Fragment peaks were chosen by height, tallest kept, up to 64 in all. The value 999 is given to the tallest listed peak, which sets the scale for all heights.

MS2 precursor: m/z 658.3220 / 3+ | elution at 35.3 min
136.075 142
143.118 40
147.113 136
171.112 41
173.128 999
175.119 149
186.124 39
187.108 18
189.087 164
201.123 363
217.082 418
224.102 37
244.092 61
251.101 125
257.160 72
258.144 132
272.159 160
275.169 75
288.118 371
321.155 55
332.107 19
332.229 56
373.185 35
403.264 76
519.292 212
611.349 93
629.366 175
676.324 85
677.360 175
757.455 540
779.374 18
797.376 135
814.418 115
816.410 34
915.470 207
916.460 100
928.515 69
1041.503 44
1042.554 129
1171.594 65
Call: SLAASEDQENGNPGSLAGKK
Confidence: strong
Chemical formula: C80H133N25O33; Calculated monoisotopic mass: 1971.9498 Da; Mass error: -2.8 ppm; Explained intensity: 49%; Measured neutral mass: 1971.944 Da
Fragment matches:
y1 147.11
y3 332.23
y4 403.26
y8 757.46
y10 928.52
y11 1042.55
y12 1171.59
b2 201.12
b3 272.16
a2 173.13
int GK 186.12
int DQ 244.09
int AGK 257.16
int GSL 258.14
int SED 332.11
Probable second peptide in the scan: SEAITHGTPFQK (2+, m/z 658.33): b2 217.08, y2 275.17, b3 288.12, y4 519.29, y6 677.36, b8 797.38, y7 814.42, y8 915.47, b10 1041.50

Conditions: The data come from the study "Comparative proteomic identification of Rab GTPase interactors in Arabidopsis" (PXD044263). The origin of the sample is Arabidopsis thaliana. Sample conditions: strain: Col-0; material: roots; treatment: naphthyl acetic acid; dose: 5 µM; time: 3 days after treatment (17 days growth); medium: 0.3x Murashige and Skoog, 1% sucrose, liquid; extract: anti-GFP co-immunoprecipitation of crosslinked microsomes. The sample was digested using trypsin. Instrument of acquisition: Q Exactive.